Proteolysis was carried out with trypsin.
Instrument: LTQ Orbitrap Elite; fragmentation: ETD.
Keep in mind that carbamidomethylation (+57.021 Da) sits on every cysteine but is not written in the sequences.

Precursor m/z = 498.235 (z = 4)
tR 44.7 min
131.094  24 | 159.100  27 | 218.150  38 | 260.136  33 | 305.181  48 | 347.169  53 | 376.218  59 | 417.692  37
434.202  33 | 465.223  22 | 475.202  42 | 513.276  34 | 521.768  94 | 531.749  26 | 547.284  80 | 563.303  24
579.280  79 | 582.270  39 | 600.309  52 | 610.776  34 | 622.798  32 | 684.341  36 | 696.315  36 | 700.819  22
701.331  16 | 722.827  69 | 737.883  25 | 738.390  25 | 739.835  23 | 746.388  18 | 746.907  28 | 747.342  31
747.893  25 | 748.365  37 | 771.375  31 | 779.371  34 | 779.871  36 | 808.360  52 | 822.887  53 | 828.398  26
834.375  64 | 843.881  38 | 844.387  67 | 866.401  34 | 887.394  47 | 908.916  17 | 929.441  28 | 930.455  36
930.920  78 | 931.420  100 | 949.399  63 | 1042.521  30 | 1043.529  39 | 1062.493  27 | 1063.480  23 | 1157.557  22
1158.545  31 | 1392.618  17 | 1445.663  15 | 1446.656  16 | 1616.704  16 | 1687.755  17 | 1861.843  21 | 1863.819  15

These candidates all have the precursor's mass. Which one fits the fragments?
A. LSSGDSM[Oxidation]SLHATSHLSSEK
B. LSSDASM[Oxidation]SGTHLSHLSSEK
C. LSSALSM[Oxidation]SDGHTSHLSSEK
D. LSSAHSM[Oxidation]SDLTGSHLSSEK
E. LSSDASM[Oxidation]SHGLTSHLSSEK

D

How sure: almost certain
Assigned peaks: 931.420 c18^2+ iso1 | 521.768 z10^2+ | 547.284 z5 | 579.280 z11^2+ | 930.920 c18^2+ | 722.827 c14^2+ | 844.387 z16^2+ iso1 | 834.375 c8 | 949.399 c9 | 376.218 c4 | 822.887 c16^2+ | 347.169 z3 | 808.360 z15^2+ | 600.309 c6 | 305.181 c3 | 887.394 z17^2+ | 475.202 c9^2+ | 582.270 c11^2+ | 1043.529 z10+H | 843.881 z16^2+ | 218.150 c2 | 417.692 c8^2+ | 930.455 z9+H | 779.871 c15^2+ iso1 | 684.341 z6 | 696.315 z13^2+ | 610.776 c12^2+ | 866.401 c17^2+ | 513.276 c5 | 779.371 c15^2+ | 434.202 z4 | 260.136 z2 | 622.798 z12^2+ | 771.375 z7 | 747.342 c7 | 1042.521 z10 | 929.441 z9 | 1062.493 c10 | 531.749 c10^2+ | 828.398 z8 | 563.303 y5 | 131.094 z1 | 739.835 z14^2+ | 1157.557 z11 | 465.223 z9^2+ | 1687.755 z16+H